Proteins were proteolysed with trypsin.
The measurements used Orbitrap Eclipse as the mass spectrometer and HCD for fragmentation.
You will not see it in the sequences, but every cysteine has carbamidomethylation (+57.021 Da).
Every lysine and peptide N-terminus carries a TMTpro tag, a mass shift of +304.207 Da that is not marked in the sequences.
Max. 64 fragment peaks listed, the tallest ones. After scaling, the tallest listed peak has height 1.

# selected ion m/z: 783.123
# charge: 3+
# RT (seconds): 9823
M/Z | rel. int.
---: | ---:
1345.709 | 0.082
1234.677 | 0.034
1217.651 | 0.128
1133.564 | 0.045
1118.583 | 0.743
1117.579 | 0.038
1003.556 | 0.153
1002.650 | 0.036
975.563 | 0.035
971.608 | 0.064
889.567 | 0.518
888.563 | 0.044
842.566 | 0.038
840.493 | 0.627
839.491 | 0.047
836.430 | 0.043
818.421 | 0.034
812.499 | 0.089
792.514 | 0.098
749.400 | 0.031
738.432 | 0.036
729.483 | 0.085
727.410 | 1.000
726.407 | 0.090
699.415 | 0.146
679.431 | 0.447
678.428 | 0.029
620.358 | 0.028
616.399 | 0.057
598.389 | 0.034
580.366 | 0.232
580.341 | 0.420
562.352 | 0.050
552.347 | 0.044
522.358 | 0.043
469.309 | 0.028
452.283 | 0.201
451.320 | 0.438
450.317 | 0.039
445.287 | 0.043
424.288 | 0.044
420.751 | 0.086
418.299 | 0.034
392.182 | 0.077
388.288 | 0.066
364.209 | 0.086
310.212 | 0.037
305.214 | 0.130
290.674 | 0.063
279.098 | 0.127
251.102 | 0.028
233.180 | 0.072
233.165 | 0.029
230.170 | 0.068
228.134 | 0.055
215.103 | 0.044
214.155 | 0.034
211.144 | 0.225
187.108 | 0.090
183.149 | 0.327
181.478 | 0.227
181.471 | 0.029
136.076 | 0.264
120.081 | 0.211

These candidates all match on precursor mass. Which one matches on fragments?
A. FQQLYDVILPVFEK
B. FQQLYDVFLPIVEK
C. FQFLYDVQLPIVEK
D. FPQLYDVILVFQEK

Choice C (FQFLYDVQLPIVEK).

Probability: 0.99
Annotation:
- b3+, 727.410
- b6+, 1118.583
- b4+, 840.493
- y5+, 889.567
- y3+, 679.431
- y1+, 451.320
- b2+, 580.341
- internal-LP-CO, 183.149
- immonium Y, 136.076
- y2+, 580.366
- internal-LP, 211.144
- immonium F, 120.081
- b1+, 452.283
- b5+, 1003.556
- a3+, 699.415
- intact tag, 305.214
- b7+, 1217.651
- internal-YD, 279.098
- y4+, 792.514
- internal-DV-CO, 187.108
- a4+, 812.499
- b8+, 1345.709
- internal-LYD, 392.182
- internal-VQ, 228.134
- y2-H2O+, 562.352
- a2+, 552.347
- internal-DV, 215.103
- a1+, 424.288
- y5++, 445.287
- internal-PIV, 310.212
- y6+, 1002.650
- a5+, 975.563
- internal-YD-CO, 251.102